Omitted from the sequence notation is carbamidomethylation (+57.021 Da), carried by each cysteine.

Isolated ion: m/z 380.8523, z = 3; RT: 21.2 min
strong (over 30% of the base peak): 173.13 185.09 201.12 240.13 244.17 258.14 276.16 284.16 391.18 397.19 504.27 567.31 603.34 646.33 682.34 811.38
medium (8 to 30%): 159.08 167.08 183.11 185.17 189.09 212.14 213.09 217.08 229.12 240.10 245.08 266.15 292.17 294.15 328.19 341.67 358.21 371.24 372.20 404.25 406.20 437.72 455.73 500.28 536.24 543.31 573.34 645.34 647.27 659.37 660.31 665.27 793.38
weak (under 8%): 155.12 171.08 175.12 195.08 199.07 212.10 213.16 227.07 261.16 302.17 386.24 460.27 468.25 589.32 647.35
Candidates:
1. ETVEDYKEK (0.99)
Mods: none; Formula: C49H77N11O20; Calculated monoisotopic mass: 1139.5346 Da; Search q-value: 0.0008; Protein's organism: Aquifex aeolicus; Measured neutral mass: 1139.535 Da; Order not fixed by the main ion series: E1-T2, E8-K9
Peak identities: 276.16 is y2; 404.25 is y3; 567.31 is y4; 284.16 is y4++; 682.34 is y5; 341.67 is y5++; 811.38 is y6; 406.20 is y6++; 455.73 is y7++; 258.14 is y2-H2O; 386.24 is y3-H2O; 793.38 is y6-H2O; 397.19 is y6-H2O++; 213.09 is b2-H2O; 302.17 is a3; 536.24 is internal EDYK

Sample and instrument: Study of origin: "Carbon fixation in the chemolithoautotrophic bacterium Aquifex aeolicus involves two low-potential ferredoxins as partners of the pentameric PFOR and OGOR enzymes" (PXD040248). The sample comes from Aquifex aeolicus. Proteins were cut into peptides with trypsin. Acquired on Q Exactive with HCD.